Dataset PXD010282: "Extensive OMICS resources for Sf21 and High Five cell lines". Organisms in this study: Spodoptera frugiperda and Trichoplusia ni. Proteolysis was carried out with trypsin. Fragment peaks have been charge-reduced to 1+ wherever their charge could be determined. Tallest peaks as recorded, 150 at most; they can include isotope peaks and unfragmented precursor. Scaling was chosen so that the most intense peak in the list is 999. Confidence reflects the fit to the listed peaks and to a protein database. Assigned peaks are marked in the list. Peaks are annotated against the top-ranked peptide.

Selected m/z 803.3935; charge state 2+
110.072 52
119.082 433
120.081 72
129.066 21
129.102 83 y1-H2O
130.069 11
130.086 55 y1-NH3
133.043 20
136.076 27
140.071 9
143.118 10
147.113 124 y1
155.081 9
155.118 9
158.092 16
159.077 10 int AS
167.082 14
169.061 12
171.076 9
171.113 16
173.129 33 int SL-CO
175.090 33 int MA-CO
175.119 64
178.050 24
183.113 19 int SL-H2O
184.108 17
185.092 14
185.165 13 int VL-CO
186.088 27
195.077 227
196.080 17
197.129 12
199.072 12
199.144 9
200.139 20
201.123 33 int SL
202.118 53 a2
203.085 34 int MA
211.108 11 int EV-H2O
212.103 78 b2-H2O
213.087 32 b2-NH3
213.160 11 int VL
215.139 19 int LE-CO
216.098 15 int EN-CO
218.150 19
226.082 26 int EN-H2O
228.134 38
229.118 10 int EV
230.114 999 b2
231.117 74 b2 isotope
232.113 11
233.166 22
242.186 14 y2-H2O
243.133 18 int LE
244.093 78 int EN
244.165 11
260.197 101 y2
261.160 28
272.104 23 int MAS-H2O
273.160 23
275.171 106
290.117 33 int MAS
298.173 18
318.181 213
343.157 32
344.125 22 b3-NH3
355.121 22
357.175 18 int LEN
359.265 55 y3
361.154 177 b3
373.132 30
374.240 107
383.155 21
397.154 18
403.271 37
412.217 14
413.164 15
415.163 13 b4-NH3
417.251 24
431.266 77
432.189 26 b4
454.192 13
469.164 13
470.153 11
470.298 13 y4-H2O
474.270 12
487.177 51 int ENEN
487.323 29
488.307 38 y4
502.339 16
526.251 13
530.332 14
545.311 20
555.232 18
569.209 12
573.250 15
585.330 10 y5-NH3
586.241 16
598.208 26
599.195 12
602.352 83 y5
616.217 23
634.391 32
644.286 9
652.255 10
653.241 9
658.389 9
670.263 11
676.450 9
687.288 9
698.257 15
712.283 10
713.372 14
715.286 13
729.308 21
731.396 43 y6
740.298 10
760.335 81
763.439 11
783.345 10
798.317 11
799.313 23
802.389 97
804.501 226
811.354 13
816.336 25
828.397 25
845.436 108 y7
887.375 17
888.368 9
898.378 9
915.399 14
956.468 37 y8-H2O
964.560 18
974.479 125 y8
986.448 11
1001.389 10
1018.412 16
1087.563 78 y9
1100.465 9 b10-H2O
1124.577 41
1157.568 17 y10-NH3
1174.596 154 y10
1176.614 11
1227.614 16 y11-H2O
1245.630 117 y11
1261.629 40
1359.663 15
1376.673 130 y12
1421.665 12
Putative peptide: TQMASLENENEVLK 0.99
PTMs: none
Formula: C66H112N18O26S
Monoisotopic mass: 1604.7716 Da
Backbone bonds with an ion: 12 of 13
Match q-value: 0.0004
Neutral mass: 1604.772 Da
Residues the ladder does not order: T1-Q2